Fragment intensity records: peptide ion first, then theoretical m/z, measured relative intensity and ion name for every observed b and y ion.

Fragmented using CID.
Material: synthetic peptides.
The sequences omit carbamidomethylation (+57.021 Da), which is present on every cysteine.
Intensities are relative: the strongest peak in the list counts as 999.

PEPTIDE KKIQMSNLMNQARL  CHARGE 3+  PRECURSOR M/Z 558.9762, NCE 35
180.1237 1 y3 2+
244.1530 10 y4 2+
257.1972 14 b2
288.2030 85 y2
301.1745 50 y5 2+
315.1938 35 b5 2+
359.2401 201 y3
366.6947 34 y6 2+
370.2813 42 b3
415.7313 37 b7 2+
423.2367 38 y7 2+
472.2733 192 b8 2+
480.2582 27 y8 2+
487.2987 214 y4
498.3398 54 b4
523.7742 83 y9 2+
537.7936 274 b9 2+
589.2944 17 y10 2+
594.8150 118 b10 2+
601.3416 999 y5
629.3803 69 b5
653.3237 20 y11 2+
658.8443 131 b11 2+
694.3629 55 b12 2+
709.8658 22 y12 2+
716.4124 95 b6
732.3821 477 y6
772.4134 143 b13 2+
773.9133 114 y13 2+
830.4553 67 b7
845.4662 69 y7
943.5394 86 b8
959.5091 25 y8
1046.5411 9 y9
1074.5798 33 b9
1177.5817 1 y10
1188.6228 3 b10
1305.6403 1 y11

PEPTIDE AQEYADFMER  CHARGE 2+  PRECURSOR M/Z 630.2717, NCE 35
200.1030 178 b2
304.1616 60 y2
329.1456 173 b3
349.1523 1 y5 2+
384.6709 3 y6 2+
435.2020 133 y3
466.2025 6 y7 2+
492.2089 130 b4
530.7239 22 y8 2+
563.2460 124 b5
582.2704 162 y4
594.7531 73 y9 2+
678.2729 92 b6
697.2974 285 y5
768.3345 399 y6
825.3414 68 b7
931.3978 574 y7
956.3818 44 b8
1060.4404 999 y8
1085.4244 49 b9

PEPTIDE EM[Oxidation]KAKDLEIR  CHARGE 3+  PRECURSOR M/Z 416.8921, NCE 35
175.1190 290 y1
203.0938 13 b3 2+
209.1264 10 y3 2+
265.6685 25 y4 2+
277.0853 76 b2
288.2030 990 y2
302.6598 69 b5 2+
323.1819 131 y5 2+
360.1733 130 b6 2+
387.2294 146 y6 2+
405.1802 999 b3
417.2456 77 y3
422.7480 92 y7 2+
476.2173 50 b4
481.2366 100 b8 2+
486.7955 240 y8 2+
530.3297 270 y4
537.7786 33 b9 2+
560.3132 134 y9 2+
604.3123 82 b5
645.3566 214 y5
719.3392 62 b6
773.4516 9 y6
832.4233 4 b7

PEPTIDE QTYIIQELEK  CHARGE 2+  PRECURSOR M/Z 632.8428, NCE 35
230.1135 49 b2
276.1554 45 y2
323.6740 1 y5 2+
380.2160 3 y6 2+
389.2395 67 y3
393.1768 31 b3
436.7580 15 y7 2+
506.2609 51 b4
568.8135 10 y9 2+
619.3450 21 b5
646.3406 647 y5
747.4036 15 b6
759.4247 999 y6
872.5088 209 y7
876.4462 19 b7
989.5302 22 b8
1035.5721 249 y8
1118.5729 36 b9
1136.6198 12 y9

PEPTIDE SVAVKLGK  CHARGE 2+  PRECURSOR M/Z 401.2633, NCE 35
147.1128 9 y1
187.1077 245 b2
204.1343 11 y2
223.1603 2 y4 2+
243.1577 1 b5 2+
258.1448 65 b3
308.2130 302 y6 2+
317.2183 37 y3
328.2105 5 b7 2+
357.2133 62 b4
357.7473 62 y7 2+
445.3133 86 y4
485.3082 3 b5
544.3817 149 y5
598.3923 33 b6
615.4188 999 y6
655.4138 12 b7
714.4872 1 y7